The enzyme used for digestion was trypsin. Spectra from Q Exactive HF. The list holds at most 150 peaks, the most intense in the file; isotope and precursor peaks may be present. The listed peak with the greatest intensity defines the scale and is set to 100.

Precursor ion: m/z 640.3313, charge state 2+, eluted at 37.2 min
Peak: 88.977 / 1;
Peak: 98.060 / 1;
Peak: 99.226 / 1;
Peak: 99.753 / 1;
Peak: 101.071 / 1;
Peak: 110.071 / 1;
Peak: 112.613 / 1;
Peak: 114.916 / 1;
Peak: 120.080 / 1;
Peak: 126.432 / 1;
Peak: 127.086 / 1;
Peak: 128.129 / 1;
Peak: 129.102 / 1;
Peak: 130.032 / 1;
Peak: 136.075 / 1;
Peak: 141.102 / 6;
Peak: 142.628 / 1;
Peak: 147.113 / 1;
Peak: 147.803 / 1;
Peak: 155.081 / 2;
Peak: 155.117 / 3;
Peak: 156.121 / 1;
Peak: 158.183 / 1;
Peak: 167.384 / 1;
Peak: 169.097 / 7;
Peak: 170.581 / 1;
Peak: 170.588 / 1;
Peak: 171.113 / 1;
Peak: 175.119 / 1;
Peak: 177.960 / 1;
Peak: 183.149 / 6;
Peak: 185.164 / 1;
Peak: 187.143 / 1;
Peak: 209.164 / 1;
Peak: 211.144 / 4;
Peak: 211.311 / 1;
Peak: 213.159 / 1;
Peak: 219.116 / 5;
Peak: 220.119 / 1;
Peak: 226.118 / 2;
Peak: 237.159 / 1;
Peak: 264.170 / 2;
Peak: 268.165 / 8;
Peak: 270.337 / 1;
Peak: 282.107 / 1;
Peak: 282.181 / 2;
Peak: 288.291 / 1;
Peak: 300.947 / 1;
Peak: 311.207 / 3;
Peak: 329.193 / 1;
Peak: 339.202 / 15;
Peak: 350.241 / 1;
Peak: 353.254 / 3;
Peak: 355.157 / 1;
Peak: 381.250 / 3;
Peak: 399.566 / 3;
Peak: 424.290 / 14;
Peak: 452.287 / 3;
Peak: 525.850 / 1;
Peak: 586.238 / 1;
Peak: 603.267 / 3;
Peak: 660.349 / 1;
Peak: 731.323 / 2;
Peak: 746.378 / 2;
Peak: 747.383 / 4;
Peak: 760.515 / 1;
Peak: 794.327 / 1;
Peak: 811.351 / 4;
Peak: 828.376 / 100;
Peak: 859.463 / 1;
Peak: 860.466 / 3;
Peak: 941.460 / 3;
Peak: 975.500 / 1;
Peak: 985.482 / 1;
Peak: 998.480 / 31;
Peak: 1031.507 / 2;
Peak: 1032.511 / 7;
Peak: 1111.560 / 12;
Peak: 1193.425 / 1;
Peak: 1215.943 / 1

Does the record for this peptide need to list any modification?
Yes; carbamidomethylation on C9.

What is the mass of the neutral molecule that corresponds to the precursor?
Mass (neutral) 1278.648 Da, computed as (m/z − 1.00728) × 2.

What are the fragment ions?
* 828.376 = y7
* 998.480 = y9
* 339.202 = b4
* 424.290 = a5
* 1111.560 = y10
* 268.165 = internal PIG
* 169.097 = b2
* 141.102 = a2
* 183.149 = internal PI-CO
* 811.351 = y7-NH3
* 211.144 = internal PI
* 941.460 = y8
* 311.207 = a4
* 381.250 = internal PIGI
* 452.287 = b5
* 603.267 = y5
* 282.181 = b3
* 226.118 = internal PQ
* 264.170 = b3-H2O
* 731.323 = y6
* 155.081 = internal GP
* 175.119 = y1
* 127.086 = internal GP-CO
* 329.193 = y3
* 586.238 = y5-NH3
* 171.113 = internal IG
* 101.071 = immonium Q

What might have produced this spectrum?
APIGIPQNC[+57.0215]GPR
Reliability: 99%

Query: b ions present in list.
b2, b3, b4 and b5.

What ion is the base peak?
What appears at m/z 828.376 is y7, namely the last 7 residues (PQNCGPR), charge 1+.

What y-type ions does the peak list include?
y1, y3, y5, y6, y7, y8, y9 and y10.

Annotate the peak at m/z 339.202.
m/z: 339.202 | Ion: b4 | Description: the first 4 residues (APIG), charge 1+